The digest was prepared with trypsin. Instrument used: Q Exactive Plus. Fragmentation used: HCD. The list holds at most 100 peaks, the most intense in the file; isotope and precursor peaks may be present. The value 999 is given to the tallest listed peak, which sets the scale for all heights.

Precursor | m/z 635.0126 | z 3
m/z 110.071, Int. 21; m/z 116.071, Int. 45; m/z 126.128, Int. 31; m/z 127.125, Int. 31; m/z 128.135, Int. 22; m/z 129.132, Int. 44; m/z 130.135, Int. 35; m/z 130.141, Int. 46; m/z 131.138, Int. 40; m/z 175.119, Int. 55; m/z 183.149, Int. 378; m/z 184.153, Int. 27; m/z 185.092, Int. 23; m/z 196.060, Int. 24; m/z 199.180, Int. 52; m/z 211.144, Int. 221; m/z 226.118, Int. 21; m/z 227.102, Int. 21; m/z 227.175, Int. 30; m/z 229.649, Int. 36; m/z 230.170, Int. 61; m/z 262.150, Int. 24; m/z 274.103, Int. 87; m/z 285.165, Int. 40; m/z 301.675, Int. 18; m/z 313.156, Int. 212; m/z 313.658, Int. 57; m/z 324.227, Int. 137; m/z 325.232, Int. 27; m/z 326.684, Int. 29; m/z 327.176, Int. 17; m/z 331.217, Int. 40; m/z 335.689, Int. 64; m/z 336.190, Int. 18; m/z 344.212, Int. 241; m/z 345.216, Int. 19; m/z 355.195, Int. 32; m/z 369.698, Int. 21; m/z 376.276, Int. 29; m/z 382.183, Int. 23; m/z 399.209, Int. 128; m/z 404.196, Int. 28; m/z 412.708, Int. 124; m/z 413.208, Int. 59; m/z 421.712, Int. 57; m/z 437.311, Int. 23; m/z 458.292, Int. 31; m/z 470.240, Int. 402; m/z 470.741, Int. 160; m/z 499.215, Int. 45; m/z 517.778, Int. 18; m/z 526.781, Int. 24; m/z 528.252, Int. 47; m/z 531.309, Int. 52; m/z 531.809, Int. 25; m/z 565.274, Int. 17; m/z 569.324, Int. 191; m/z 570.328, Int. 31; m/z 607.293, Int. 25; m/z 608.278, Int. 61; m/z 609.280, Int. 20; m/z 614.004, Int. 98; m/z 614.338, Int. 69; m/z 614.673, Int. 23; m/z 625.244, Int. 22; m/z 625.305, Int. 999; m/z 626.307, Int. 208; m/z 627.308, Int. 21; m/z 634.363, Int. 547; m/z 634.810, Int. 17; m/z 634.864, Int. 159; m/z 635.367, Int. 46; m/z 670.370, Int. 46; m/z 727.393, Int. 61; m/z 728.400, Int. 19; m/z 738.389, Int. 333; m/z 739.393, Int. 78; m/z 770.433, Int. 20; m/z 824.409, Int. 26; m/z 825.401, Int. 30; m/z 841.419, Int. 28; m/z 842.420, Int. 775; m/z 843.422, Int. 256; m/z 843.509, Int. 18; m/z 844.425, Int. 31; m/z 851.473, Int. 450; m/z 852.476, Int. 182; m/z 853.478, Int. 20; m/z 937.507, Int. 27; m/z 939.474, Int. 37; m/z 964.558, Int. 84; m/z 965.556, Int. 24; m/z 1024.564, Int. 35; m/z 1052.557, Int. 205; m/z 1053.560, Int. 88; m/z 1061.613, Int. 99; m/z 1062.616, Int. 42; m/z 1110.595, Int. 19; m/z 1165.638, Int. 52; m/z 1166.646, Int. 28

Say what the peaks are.
y1 +R	175.119
y2 +S	262.150
y3 +H	399.209
y4 +E	528.252
y5 +P	625.305
y5 2+	313.156
y6 +I	738.389
y6 2+	369.698
y7 +I	851.473
y8 +I	964.558
y9 +P	1061.613
y9 2+	531.309
b1 +(+229.16)-N	344.212
b3 +PQ	569.324
b4 +T	670.370
b5 +G	727.393
b6 +D	842.420
b7 +P	939.474
b8 +I	1052.557
b9 +I	1165.638
y3-NH3	382.183
y5-H2O	607.293
y5-NH3	608.278
b6-H2O	824.409
b6-NH3	825.401
a8	1024.564
int PI-CO	183.149
int II-CO	199.180
int PI	211.144
int PQ	226.118
int PE	227.102
int II	227.175
int TGD	274.103
int PII	324.227
int PIII	437.311
int PQTGD	499.215
Imm-H	110.071
tag ion	230.170
reporter	126.128
reporter	127.125
reporter	128.135
reporter	129.132
reporter	130.135
reporter	130.141
reporter	131.138
int PI-CO isotope	184.153
y5 2+ isotope	313.658
int PII isotope	325.232
b1 isotope	345.216
y9 2+ isotope	531.809
b3 isotope	570.328
y5-NH3 isotope	609.280
y5 isotope	626.307
y5 2nd isotope	627.308
b5 isotope	728.400
y6 isotope	739.393
b6 isotope	843.422
b6 2nd isotope	844.425
y7 isotope	852.476
y7 2nd isotope	853.478
y8 isotope	965.556
b8 isotope	1053.560
y9 isotope	1062.616
b9 isotope	1166.646

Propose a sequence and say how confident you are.
(+229.16)-NPQTGDPIIIPEHSR (near certain, 99%)

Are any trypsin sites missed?
No site was missed.

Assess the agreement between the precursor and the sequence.
The deviation from the calculated m/z of 635.0127 is -0.1 ppm.